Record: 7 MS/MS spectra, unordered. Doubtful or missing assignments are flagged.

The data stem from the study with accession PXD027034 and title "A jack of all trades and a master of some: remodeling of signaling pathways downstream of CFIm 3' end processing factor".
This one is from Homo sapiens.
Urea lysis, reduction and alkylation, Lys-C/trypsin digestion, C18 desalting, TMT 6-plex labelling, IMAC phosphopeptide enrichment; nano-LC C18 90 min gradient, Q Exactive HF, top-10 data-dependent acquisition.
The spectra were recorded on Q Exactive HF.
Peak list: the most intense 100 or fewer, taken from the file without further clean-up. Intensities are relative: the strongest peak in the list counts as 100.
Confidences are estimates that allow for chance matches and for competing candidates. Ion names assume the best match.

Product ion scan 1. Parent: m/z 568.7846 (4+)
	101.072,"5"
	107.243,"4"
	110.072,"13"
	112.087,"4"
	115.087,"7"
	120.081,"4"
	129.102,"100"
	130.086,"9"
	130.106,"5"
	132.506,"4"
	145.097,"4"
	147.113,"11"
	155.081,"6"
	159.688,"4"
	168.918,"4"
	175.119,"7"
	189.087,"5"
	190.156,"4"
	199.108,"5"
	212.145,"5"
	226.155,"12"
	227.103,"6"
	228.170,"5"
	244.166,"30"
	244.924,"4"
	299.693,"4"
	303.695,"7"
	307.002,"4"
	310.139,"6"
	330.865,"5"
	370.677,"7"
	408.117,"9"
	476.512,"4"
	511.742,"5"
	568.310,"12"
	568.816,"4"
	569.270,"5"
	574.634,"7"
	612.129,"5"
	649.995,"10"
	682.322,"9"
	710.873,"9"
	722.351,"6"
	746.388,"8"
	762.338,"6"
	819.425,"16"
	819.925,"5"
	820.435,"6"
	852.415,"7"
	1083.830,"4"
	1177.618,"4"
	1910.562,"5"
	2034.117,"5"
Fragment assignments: nothing assigned
Top hit: no reliable match

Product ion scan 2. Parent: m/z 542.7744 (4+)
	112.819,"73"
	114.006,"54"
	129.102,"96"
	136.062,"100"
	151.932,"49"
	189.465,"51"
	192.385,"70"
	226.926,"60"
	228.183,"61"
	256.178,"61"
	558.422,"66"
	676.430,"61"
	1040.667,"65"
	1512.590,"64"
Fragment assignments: nothing assigned
Top hit: unknown

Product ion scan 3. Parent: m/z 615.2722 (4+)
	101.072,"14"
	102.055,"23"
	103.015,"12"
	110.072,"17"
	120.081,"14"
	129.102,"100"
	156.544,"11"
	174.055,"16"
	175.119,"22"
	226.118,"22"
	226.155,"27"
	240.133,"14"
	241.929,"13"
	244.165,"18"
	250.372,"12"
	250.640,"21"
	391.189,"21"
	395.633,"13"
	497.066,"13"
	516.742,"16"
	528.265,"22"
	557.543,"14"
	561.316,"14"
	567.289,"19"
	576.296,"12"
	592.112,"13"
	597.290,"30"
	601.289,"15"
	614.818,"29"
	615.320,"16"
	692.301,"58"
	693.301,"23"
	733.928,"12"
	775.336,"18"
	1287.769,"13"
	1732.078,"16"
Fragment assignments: nothing assigned
Top hit: not identified

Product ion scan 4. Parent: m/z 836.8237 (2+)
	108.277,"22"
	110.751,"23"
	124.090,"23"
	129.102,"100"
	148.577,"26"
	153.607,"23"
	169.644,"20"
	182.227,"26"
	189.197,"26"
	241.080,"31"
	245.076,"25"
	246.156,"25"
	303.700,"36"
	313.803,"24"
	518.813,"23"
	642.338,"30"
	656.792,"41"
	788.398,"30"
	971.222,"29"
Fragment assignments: nothing assigned
Top hit: unidentified

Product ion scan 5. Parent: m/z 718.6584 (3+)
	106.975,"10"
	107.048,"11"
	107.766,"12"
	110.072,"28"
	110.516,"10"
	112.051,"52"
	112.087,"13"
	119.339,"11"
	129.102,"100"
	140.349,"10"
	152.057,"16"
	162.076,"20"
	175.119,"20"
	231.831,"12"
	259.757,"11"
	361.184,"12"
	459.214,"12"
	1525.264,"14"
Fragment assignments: nothing assigned
Top hit: no reliable match

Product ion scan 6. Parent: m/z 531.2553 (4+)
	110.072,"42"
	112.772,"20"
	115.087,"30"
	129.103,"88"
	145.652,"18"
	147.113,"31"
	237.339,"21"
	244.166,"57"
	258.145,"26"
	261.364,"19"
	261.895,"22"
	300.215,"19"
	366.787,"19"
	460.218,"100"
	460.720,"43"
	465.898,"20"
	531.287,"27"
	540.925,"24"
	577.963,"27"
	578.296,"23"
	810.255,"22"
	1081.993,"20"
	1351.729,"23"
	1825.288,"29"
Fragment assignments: nothing assigned
Top hit: unidentified

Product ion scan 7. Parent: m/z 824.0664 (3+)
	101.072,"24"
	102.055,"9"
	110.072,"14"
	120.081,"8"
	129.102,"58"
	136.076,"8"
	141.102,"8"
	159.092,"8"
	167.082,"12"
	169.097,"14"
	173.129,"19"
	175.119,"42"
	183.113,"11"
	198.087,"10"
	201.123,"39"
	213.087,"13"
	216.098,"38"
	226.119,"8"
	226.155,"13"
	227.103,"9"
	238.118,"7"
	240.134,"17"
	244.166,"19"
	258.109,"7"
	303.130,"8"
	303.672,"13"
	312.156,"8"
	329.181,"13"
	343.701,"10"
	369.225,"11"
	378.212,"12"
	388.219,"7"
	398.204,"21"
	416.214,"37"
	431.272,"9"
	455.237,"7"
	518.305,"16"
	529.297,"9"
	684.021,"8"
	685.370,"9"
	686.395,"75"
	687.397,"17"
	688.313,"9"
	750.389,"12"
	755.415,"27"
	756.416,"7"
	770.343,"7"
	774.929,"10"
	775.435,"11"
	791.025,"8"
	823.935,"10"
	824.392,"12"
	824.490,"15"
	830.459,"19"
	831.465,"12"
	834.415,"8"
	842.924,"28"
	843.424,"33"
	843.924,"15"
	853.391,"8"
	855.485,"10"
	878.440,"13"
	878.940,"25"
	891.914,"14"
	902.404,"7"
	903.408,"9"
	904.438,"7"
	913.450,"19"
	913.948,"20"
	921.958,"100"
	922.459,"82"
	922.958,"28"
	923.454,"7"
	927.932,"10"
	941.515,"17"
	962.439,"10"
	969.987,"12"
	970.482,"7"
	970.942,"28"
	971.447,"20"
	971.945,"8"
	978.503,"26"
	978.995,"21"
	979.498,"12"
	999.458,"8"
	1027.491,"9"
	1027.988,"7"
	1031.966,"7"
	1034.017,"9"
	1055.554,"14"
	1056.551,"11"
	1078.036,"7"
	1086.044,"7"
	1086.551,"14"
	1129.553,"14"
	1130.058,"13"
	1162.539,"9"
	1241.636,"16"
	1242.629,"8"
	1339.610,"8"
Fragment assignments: nothing assigned
Top hit: none found